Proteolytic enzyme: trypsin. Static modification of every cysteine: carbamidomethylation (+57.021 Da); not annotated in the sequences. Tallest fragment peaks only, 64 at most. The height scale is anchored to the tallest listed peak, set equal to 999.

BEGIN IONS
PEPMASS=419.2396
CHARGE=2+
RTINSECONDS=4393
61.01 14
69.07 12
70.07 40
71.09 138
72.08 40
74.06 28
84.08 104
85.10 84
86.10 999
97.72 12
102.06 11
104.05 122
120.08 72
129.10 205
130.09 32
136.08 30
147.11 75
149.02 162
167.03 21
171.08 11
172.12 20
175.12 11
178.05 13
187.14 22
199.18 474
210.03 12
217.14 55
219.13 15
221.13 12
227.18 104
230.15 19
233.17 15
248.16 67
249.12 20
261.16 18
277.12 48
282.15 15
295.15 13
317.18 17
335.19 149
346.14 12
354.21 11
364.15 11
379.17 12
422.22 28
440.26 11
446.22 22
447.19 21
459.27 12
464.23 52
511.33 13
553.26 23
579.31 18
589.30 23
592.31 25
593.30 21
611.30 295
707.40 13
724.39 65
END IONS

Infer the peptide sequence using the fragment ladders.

Precursor m/z 419.2396 at 2+ works out to 836.465 Da neutral mass.

Reading from the C-terminal end, the y series starts at water plus a proton (19.018):
y1 147.11: +128.09 = K
y2 248.16: +101.05 = T
y3 335.19: +87.03 = S
y4 464.23: +129.04 = E
y5 611.30: +147.07 = F
y6 724.39: +113.09 = L/I
MH+ exceeds the last y ion by 113.08, corresponding to L/I

The peptide that matches is LLFESTK, with a calculated mass of 836.464 Da. The steps do not tell L from I, so the letters chosen there are not shown by the ladders.

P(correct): 99%
Assignments: 74.06: imm. T | 84.08: imm. K-NH3 | 86.10: imm. L/I | 102.06: imm. E | 120.08: imm. F | 129.10: y1-H2O | 130.09: y1-NH3 | 147.11: y1 | 199.18: a2 | 227.18: b2 | 230.15: y2-H2O | 233.17: internal LF-CO | 248.16: y2 | 249.12: internal FE-CO | 261.16: internal LF | 277.12: internal FE | 317.18: y3-H2O | 335.19: y3 | 346.14: internal FES-H2O | 364.15: internal FES | 446.22: y4-H2O | 464.23: y4 | 593.30: y5-H2O | 611.30: y5 | 724.39: y6